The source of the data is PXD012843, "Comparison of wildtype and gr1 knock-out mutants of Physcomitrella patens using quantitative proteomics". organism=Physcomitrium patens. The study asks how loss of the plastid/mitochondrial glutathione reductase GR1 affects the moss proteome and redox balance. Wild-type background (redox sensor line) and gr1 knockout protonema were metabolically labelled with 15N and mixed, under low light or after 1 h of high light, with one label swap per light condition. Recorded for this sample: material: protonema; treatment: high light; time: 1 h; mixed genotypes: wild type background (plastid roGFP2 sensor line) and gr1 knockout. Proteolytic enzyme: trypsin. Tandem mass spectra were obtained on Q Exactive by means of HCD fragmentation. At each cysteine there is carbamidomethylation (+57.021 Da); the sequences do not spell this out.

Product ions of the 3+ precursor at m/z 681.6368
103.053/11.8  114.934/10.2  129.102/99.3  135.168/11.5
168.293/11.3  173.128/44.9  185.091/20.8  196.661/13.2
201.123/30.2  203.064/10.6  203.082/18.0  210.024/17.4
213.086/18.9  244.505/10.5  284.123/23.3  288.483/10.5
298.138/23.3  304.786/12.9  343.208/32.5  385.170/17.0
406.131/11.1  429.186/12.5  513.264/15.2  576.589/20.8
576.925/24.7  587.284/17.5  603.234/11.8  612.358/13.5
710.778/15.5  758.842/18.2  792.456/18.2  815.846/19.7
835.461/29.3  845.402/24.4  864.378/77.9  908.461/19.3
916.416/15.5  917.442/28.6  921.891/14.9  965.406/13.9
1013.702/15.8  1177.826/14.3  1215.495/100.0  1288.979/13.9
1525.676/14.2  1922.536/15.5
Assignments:
343.208  y3
1215.495  y10
815.846  y14++
864.378  y15++
576.589  y15+++
921.891  y16++
965.406  y17++
201.123  b2
298.138  b3-H2O
173.128  a2
284.123  int PDA
385.170  int PDAT
513.264  int PDATK
576.925  y15+++ isotope
Top candidate: ISDPDATKPDDWDEDAPR, strong
Elemental formula: C86H127N23O35
Error: +1.0 ppm
Cleavages seen: 6 of 17
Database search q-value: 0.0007
Organism: Physcomitrium patens
Order not fixed by the main ion series: D5-K8, P9-D15, A16-R18